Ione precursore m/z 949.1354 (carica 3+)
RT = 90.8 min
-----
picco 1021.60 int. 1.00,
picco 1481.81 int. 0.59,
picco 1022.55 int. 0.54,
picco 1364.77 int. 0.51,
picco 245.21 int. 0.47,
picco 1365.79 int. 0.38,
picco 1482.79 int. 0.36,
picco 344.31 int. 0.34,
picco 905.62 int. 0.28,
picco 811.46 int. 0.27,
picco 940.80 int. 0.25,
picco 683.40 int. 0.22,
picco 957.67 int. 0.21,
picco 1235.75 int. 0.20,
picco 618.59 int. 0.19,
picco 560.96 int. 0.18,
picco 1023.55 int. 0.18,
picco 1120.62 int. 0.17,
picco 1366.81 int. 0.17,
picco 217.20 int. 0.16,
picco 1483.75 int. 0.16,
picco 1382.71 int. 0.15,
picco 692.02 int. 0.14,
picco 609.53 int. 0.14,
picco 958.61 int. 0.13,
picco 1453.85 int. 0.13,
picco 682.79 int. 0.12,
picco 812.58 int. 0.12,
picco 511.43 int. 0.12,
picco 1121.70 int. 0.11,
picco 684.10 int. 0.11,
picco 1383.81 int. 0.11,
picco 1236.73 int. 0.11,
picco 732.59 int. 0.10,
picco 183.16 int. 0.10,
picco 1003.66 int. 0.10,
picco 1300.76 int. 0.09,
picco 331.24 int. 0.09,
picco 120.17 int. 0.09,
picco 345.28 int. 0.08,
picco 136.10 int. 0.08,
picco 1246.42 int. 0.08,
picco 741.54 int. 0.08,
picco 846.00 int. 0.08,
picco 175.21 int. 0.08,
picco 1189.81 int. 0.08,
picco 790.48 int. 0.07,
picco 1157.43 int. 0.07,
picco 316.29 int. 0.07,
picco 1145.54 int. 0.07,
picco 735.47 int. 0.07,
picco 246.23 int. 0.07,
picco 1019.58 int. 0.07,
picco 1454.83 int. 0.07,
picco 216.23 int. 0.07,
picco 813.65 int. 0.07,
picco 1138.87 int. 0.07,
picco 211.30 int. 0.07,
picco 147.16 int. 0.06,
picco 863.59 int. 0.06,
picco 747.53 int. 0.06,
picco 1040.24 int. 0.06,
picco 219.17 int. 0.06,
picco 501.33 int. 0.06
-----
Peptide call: RFESSQGINTDFVPFVPLPSDM[+15.9949]FAK (firm, 99%)
Precursor error: +1.8 ppm | Explained intensity: 60% | Cleavages seen: 11 of 24 | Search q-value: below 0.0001 | Neutral mass: 2844.384 Da
Explained peaks:
y1	147.16
y3^2+	183.16
y7	811.46
y9	1021.60
y9^2+	511.43
y12	1364.77
b3^2+	217.20
b6	735.47
b8	905.62
b9	1019.58
b11	1235.75
b11^2+	618.59
b12	1382.71
b12^2+	692.02
b13	1481.81
b13^2+	741.54
y9-18	1003.66
b10^2+ or y10^2+	560.96
y12^2+ or b12-18^2+	682.79
y13^2+ or b13-18^2+	732.59
y10 or b10	1120.62
immonium F	120.17
y7 M+1	812.58
y9 M+1	1022.55
b11 M+1	1236.73
y12 M+1	1365.79
b12 M+1	1383.81
b13 M+1	1482.79

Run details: The sample was taken from Arabidopsis thaliana. Affinity purification-mass spectrometry was used to identify proteins interacting with the Arabidopsis histone H3K4 methyltransferase SDG2 and the COMPASS-like subunit S2Lb. Immunoprecipitates from myc-SDG2 and S2Lb-GFP expressing seedlings were compared with wild-type seedling controls across biological replicates. Conditions of this sample: material: seedlings; time: 10 days old. Proteolysis: trypsin. Instrument | Orbitrap Fusion. Fragments were measured at unit resolution, so match them within 0.5 m/z.